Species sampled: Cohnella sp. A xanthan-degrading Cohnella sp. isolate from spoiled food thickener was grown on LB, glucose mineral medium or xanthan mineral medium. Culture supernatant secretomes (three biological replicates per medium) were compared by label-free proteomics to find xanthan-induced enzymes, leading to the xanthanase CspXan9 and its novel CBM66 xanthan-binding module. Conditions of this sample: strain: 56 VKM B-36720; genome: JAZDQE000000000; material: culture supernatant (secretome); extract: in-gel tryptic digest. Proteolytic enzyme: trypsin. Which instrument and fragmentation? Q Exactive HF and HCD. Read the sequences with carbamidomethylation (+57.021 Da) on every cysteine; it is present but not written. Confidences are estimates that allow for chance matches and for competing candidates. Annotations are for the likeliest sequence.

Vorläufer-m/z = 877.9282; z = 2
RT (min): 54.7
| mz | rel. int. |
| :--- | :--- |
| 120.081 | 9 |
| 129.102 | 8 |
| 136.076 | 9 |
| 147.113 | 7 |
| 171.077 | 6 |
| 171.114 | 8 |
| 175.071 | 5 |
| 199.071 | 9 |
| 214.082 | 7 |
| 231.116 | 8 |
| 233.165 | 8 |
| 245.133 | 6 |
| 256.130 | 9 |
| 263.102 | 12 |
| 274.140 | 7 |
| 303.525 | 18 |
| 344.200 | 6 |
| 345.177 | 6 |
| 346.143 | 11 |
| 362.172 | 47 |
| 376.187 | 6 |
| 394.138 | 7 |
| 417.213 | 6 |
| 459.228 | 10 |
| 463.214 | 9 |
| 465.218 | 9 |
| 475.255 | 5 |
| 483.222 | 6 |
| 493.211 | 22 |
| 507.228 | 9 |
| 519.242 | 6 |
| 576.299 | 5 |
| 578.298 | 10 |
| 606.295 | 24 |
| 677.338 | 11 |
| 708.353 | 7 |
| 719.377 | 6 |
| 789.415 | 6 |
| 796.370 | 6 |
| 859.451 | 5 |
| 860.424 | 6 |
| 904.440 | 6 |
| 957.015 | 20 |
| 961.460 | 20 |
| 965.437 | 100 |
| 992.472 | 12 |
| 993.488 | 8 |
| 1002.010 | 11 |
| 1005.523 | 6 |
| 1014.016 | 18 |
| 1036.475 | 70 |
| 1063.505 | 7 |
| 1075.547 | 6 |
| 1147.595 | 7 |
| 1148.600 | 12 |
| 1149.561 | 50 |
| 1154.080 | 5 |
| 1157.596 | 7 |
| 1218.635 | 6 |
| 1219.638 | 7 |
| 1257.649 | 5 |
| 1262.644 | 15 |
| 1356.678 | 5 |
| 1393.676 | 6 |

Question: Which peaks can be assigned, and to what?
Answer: {"147.113": "y1 +K", "708.353": "y7", "965.437": "y9 +PC", "483.222": "y9^2", "1036.475": "y10 +A", "1149.561": "y11 +I", "1262.644": "y12 +I", "1393.676": "y13 +M", "263.102": "b2 +FD", "362.172": "b3 +V", "493.211": "b4 +M", "606.295": "b5 +I", "719.377": "b6 +I", "129.102": "y1-H2O", "465.218": "a4", "578.298": "a5", "231.116": "int. VM", "245.133": "int. MI", "344.200": "int. VMI", "346.143": "int. DVM", "459.228": "int. DVMI", "120.081": "imm(F)"}

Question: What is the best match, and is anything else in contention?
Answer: FDVMIIAPCTGNTTSK
ID confidence: 0.99

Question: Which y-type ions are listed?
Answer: y1, y7, y9, y10, y11, y12 and y13.